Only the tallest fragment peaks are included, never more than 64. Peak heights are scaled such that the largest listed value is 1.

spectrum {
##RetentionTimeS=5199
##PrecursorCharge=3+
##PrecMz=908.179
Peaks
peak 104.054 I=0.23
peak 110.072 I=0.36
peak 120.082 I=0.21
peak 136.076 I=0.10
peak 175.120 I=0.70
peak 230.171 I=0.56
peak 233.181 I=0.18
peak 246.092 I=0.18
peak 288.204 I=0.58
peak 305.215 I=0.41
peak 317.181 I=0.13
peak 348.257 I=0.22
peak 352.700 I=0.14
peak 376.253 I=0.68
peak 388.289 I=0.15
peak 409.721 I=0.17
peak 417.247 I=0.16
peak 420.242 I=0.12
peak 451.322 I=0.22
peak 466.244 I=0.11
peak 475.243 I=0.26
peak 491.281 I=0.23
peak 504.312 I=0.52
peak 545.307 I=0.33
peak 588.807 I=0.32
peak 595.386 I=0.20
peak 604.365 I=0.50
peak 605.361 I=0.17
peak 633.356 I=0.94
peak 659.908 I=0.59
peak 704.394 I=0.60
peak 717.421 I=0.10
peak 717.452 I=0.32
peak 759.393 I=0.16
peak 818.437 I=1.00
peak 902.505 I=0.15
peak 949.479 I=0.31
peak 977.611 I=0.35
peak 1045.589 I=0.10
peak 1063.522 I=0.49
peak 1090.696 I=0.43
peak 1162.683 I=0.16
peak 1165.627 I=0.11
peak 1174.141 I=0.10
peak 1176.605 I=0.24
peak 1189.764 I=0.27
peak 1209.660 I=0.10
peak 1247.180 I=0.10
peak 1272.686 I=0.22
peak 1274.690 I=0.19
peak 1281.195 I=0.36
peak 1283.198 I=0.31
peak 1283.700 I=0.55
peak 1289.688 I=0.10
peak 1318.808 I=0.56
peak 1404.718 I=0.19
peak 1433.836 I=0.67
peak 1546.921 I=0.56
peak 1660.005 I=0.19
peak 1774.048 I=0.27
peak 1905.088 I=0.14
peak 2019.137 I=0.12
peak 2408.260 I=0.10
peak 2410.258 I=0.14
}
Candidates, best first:
* [TMTpro]-AQEANMNLLDEVLK[TMTpro]QEIR (confidence 99%)
Modified residues: a TMTpro tag on the N-terminus and a TMTpro tag on K14 | Elemental formula: C105[13C]14H202N28[15N]4O37S | Monoisotopic mass: 2721.4980 Da | Bonds covered: 17 of 17 | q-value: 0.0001 | Residues the ladder does not order: none
Peak identities: 104.05 imm. M | 175.12 y1 | 246.09 internal NM | 288.20 y2 | 305.22 tag ion | 348.26 a1 | 376.25 b1 | 417.25 y3 | 504.31 b2 | 545.31 y4 | 595.39 y7++ | 605.36 a3 | 633.36 b3 | 659.91 y8++ | 704.39 b4 | 717.42 y9++ | 818.44 b5 | 902.51 precursor-NH3+++ | 949.48 b6 | 977.61 y5 | 1045.59 y15++ | 1063.52 b7 | 1090.70 y6 | 1165.63 y17-NH3++ | 1174.14 y17++ | 1176.61 b8 | 1189.76 y7 | 1209.66 b16-NH3++ | 1289.69 b9 | 1318.81 y8 | 1404.72 b10 | 1433.84 y9 | 1546.92 y10 | 1660.01 y11 | 1774.05 y12 | 1905.09 y13 | 2019.14 y14

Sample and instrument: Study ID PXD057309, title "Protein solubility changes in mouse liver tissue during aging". The sample was prepared from Mus musculus. Recorded for this sample: run type: fraction series; material: liver; fraction: 48. Protein digestion was performed with trypsin. Mass spectrometer Orbitrap Exploris 480, fragmentation HCD.